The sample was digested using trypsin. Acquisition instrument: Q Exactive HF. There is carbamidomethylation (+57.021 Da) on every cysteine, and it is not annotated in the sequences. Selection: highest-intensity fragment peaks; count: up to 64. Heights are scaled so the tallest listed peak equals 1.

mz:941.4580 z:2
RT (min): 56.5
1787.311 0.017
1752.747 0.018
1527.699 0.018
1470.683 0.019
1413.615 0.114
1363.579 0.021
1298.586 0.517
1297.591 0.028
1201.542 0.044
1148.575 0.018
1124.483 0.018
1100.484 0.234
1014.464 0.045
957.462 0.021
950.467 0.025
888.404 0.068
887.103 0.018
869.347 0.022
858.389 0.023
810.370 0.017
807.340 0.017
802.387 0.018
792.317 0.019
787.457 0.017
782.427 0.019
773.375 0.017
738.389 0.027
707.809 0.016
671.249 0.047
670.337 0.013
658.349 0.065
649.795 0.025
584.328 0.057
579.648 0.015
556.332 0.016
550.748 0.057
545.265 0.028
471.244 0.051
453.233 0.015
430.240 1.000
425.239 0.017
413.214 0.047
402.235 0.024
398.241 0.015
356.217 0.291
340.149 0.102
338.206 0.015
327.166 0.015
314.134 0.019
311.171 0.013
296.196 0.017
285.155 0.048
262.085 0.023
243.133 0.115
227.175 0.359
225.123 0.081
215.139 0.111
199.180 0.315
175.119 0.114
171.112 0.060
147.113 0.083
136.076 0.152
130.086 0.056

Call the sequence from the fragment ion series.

Converting the precursor at m/z 941.4580 (2+) to neutral mass gives 1880.901 Da.

From a start of water plus a proton (19.018), the y ions read from the C-terminal end:
y1 175.119: +156.101 = R
y? 430.240: +255.121 = an unread stretch
y? 545.265: +115.025 = D
y? 658.349: +113.084 = L/I
y? 773.375: +115.026 = D
y? 888.404: +115.029 = D
y? 1100.484: +212.080 = possibly D + P (order not shown)
y? 1201.542: +101.058 = T
y? 1298.586: +97.044 = P
y? 1413.615: +115.029 = D
From the end of the y ladder to the whole peptide (MH+): 468.29 = an unread stretch

b series, read from the N-terminus, beginning at a proton (1.007):
b2 227.175: +226.168 = perhaps L/I + L/I
b3 356.217: +129.042 = E
b5 584.328: +228.111 = possibly D + L/I, or E + V, or M + P (order not shown)
b7 782.427: +198.099 = possibly P + T (order not shown)

Joining the ladders at b 356.217 and y 1413.615: 113.08 = L/I

That gives [226.168 Da]ELDPT[212.080 Da]DDLD[255.121 Da]R; these steps do not settle the rest. Any L could be I.

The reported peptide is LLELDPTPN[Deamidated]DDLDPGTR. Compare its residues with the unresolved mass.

- LL: calculated 226.168, observed 226.168
- PN[Deamidated]: calculated 212.080, observed 212.080
- PGT: calculated 255.122, observed 255.121
Total: 1880.900 Da calculated, 1880.901 Da from the precursor.

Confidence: near certain, 98%
Annotated peaks:
175.119,y1
199.180,a2
215.139,int(LE-CO)
225.123,int(LE-H2O)
227.175,b2
243.133,int(LE)
314.134,int(DPT)
338.206,b3-H2O
356.217,b3
413.214,y4-NH3
430.240,y4
471.244,int(LELD)
545.265,y5
550.748,y10 2+
556.332,a5
584.328,b5
649.795,y12 2+
658.349,y6
671.249,int(PN[Deamidated]DDLD)
773.375,y7
782.427,b7
888.404,y8
1100.484,y10
1201.542,y11
1298.586,y12
1413.615,y13